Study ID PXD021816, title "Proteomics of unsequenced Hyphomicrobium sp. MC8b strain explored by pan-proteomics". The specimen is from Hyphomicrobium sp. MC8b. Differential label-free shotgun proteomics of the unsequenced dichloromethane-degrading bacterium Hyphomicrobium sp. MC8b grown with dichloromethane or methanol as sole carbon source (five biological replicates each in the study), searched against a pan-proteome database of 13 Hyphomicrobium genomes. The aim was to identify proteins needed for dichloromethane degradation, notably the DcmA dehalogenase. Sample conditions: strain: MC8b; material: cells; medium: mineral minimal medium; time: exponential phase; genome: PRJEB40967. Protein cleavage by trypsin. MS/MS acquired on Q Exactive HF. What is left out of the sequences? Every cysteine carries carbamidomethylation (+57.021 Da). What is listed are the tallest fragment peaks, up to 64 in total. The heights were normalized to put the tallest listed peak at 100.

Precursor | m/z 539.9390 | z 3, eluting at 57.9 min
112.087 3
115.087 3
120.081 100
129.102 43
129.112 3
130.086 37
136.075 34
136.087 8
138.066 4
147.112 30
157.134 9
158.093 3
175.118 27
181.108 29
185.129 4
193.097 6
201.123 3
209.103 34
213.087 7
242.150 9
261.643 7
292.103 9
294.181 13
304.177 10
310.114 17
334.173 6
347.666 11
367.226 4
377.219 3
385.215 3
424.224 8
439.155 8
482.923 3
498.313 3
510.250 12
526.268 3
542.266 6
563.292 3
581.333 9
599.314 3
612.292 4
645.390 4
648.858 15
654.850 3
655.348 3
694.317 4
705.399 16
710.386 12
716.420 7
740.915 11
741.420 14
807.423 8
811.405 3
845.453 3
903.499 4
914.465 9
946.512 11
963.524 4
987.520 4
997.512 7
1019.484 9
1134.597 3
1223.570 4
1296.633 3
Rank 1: DGHEVRIPDFGTFK
P(correct): 0.99
Modifications: none
Chemical formula: C73H108N20O22
Monoisotopic mass: 1616.7947 Da
Precursor mass error: +0.3 ppm
Explained intensity: 50%
Cleavages seen: 8 of 13
Source protein: Bacterial nucleoid protein Hbs (SAMN04488557_2084, A0A1I7NGC2)
Precursor neutral mass: 1616.795 Da
Residues the ladder does not order: D1-H3, V5-R6, P8-D9, F10-G11
Fragment annotation:
112.087 3 Imm-R-NH3
115.087 3 ?
120.081 100 Imm-F
129.102 43 y1-H2O
129.112 3 Imm-R
130.086 37 y1-NH3
136.075 34 ?
136.087 8 ?
138.066 4 ?
147.112 30 y1
157.134 9 ?
158.093 3 ?
175.118 27 ?
181.108 29 ?
185.129 4 ?
193.097 6 ?
201.123 3 ?
209.103 34 ?
213.087 7 PD internal
242.150 9 ?
261.643 7 ?
292.103 9 b3-H2O
294.181 13 y2
304.177 10 ?
310.114 17 b3
334.173 6 ?
347.666 11 b6^2
367.226 4 ?
377.219 3 y3-H2O
385.215 3 EVR internal
424.224 8 ?
439.155 8 b4
482.923 3 ?
498.313 3 ?
510.250 12 b9^2
526.268 3 ?
542.266 6 ?
563.292 3 ?
581.333 9 y10-H2O^2
599.314 3 y5
612.292 4 b11^2
645.390 4 ?
648.858 15 ?
654.850 3 y11^2
655.348 3 y11^2 iso1
694.317 4 b6
705.399 16 ?
710.386 12 ?
716.420 7 ?
740.915 11 ?
741.420 14 ?
807.423 8 b7
811.405 3 y7
845.453 3 ?
903.499 4 ?
914.465 9 ?
946.512 11 ?
963.524 4 ?
987.520 4 ?
997.512 7 ?
1019.484 9 b9
1134.597 3 ?
1223.570 4 b11
1296.633 3 ?